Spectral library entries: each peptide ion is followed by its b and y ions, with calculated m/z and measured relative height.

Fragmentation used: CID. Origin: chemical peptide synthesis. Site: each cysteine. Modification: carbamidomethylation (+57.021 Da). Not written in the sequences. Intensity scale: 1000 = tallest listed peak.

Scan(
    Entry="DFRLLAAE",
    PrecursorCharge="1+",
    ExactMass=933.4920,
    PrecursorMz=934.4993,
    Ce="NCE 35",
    mz=[419.2037,532.2878,645.3719,672.4039,716.4090,787.4461,819.4723],
    height=[20,10,20,40,30,80,1000],
    ion=["b3+","b4+","b5+","y6+","b6+","b7+","y7+"]
)

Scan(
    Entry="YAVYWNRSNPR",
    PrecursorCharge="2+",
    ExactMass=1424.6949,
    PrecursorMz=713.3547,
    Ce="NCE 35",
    mz=[235.1077,272.1717,315.1775,334.1761,372.1990,386.2146,465.2386,473.2467,477.2350,497.2395,520.7510,546.7703,577.7725,596.3045,626.2989,629.3478,631.8231,683.3188,743.3907,797.3617,929.4700,953.4628,1040.4949,1092.5333,1154.5377,1251.5906],
    height=[514,286,57,400,86,143,343,743,57,143,229,486,86,286,171,343,286,829,143,57,143,314,171,86,1000,200],
    ion=["b2+","y2+","y5++","b3+","y6++","y3+","y7++","y4+","b7++","b4+","b8++","y8++","b9++","y9++","b10++","y5+","y10++","b5+","y6+","b6+","y7+","b7+","b8+","y8+","b9+","b10+"]
)

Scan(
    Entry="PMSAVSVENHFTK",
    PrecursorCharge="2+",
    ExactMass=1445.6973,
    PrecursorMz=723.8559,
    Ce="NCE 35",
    mz=[229.1005,248.1605,316.1326,387.1697,388.1903,395.2289,437.7245,481.2405,486.2381,526.7451,532.2878,566.2933,573.2701,600.2793,609.8093,646.3307,650.8032,672.3385,675.3295,775.3734,801.3811,874.4418,915.4241,961.4738,1052.4829,1060.5422,1131.5793,1199.5514,1218.6113,1300.5990,1349.6519],
    height=[70,47,93,233,70,116,47,23,233,47,93,23,93,70,279,233,47,47,116,326,70,279,23,1000,93,279,93,93,279,47,47],
    ion=["b2+","y2+","b3+","b4+","y6++","y3+","y7++","y8++","b5+","b10++","y4+","y10++","b6+","b11++","y11++","y5+","b12++","b7+","y12++","y6+","b8+","y7+","b9+","y8+","b10+","y9+","y10+","b11+","y11+","b12+","y12+"]
)

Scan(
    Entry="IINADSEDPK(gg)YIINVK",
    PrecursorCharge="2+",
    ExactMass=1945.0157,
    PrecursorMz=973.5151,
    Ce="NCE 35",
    mz=[341.2183,360.2242,412.2554,473.3082,527.2824,544.8268,586.3923,602.3402,614.3144,680.8226,710.3776,743.3570,749.4556,767.8910,793.9067,803.4096,858.3840,860.4310,900.4623,916.9731,955.4367,991.5935,1088.6462,1197.5746,1203.6732,1332.7158,1360.6379,1419.7478,1473.7220,1534.7748,1586.8060,1605.8119,1700.8490,1719.8549,1799.9174],
    height=[60,130,50,190,100,60,200,10,60,10,30,70,210,20,20,110,320,200,20,280,50,20,1000,70,330,120,80,210,90,130,90,50,20,30,10],
    ion=["b3+","y3+","b4+","y4+","b5+","y8++","y5+","y9++","b6+","b11++","y11++","b7+","y6+","y12++","b13++","y13++","b8+","y14++","b15++","y15++","b9+","y7+","y8+","b10+","y9+","y10+","b11+","y11+","b12+","y12+","b13+","y13+","b14+","y14+","b15+"]
)

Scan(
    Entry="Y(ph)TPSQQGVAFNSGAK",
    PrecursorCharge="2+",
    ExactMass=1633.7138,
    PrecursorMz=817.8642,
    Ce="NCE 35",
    mz=[362.2034,476.2463,529.1694,597.2991,623.3148,645.8255,657.2280,694.3519,696.3493,785.2866,793.4203,850.4418,941.3765,978.5003,1012.4136,1106.5588,1159.4819,1193.5909,1273.5249,1290.6437,1488.6155],
    height=[10,40,10,10,60,1000,10,170,10,50,20,100,80,80,30,40,20,10,10,10,10],
    ion=["y4+","y5+","b4+","y12++","y6+","y13++","b5+","y7+","y14++","b6+","y8+","y9+","b8+","y10+","b9+","y11+","b10+","y12+","b11+","y13+","b14+"]
)

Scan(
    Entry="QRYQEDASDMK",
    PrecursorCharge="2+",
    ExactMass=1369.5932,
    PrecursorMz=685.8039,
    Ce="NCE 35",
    mz=[278.1533,285.1670,393.1802,480.2122,547.2309,551.2494,576.2889,612.7511,621.7746,666.2763,705.3315,795.3189,820.3584,891.3955,978.4276,1086.4408,1093.4545,1224.4950,1242.5419],
    height=[558,47,47,23,47,558,23,93,140,70,93,23,558,70,47,70,1000,256,47],
    ion=["y2+","b2+","y3+","y4+","b9++","y5+","b4+","b10++","y10++","y6+","b5+","y7+","b6+","b7+","b8+","y9+","b9+","b10+","y10+"]
)

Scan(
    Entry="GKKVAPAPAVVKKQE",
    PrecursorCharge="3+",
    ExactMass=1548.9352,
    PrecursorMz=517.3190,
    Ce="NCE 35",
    mz=[186.1237,276.1190,314.2187,316.1923,326.7107,365.7265,375.2371,401.2451,404.2140,410.7556,413.2871,449.7715,460.2898,484.3242,485.2900,509.8240,532.3090,533.8164,569.3350,573.8715,581.3770,618.8691,631.3774,637.9190,652.4141,682.9166,701.9483,730.4457,801.4828,820.5040,898.5356,919.5724,1066.6255],
    height=[100,20,40,20,20,50,60,20,50,80,90,510,130,100,80,30,60,190,330,10,20,380,140,70,150,1000,120,70,40,30,60,20,20],
    ion=["b2+","y2+","b3+","y5++","b7++","y6++","b8++","y7++","y3+","b9++","b4+","y8++","b10++","b5+","y9++","b11++","y4+","y10++","y11++","b12++","b6+","y12++","y5+","b13++","b7+","y13++","b14++","y6+","y7+","b9+","y8+","b10+","y10+"]
)

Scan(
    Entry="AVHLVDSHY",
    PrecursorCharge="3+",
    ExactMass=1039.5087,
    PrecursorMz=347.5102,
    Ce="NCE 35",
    mz=[171.1128,182.0812,211.1315,261.1032,308.1717,310.6374,318.1792,319.1401,367.1794,406.1721,421.2558,430.2247,435.7089,485.2431,520.3242,521.1990,620.2675,733.3515],
    height=[70,100,20,360,100,40,170,50,50,200,150,110,650,810,80,1000,50,30],
    ion=["b2+","y1+","b4++","y4++","b3+","y5++","b6++","y2+","y6++","y3+","b4+","b8++","y7++","y8++","b5+","y4+","y5+","y6+"]
)

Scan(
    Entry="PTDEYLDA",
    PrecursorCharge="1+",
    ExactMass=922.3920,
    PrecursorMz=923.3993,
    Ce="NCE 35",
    mz=[314.1347,443.1772,481.2293,606.2406,719.3246,725.2988,834.3516],
    height=[100,150,10,310,530,10,1000],
    ion=["b3+","b4+","y4+","b5+","b6+","y6+","b7+"]
)

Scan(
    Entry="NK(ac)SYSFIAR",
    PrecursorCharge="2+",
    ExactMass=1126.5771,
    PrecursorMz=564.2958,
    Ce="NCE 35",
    mz=[175.1190,246.1561,268.1292,285.1557,359.2401,372.1878,441.7214,477.2400,506.3085,507.2744,535.2511,593.3406,622.2831,756.4039,769.3515,843.4359,882.4356,953.4727],
    height=[20,70,50,480,60,70,10,20,70,120,80,170,20,250,10,1000,50,20],
    ion=["y1+","y2+","b4++","b2+","y3+","b3+","b7++","b8++","y4+","y8++","b4+","y5+","b5+","y6+","b6+","y7+","b7+","b8+"]
)

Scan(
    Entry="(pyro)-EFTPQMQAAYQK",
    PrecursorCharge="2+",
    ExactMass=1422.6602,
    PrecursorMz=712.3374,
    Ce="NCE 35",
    mz=[275.1714,360.1554,438.2347,509.2718,532.7633,580.3090,583.2872,585.2667,656.8214,716.3073,839.4080,844.3658,915.4029,967.4666,986.4400,1064.5193,1149.5033,1277.5619],
    height=[70,10,190,110,1000,150,130,60,70,20,70,50,140,10,180,30,280,30],
    ion=["y2+","b3+","y3+","y4+","y9++","y5+","y10++","b5+","y11++","b6+","y7+","b7+","b8+","y8+","b9+","y9+","b10+","b11+"]
)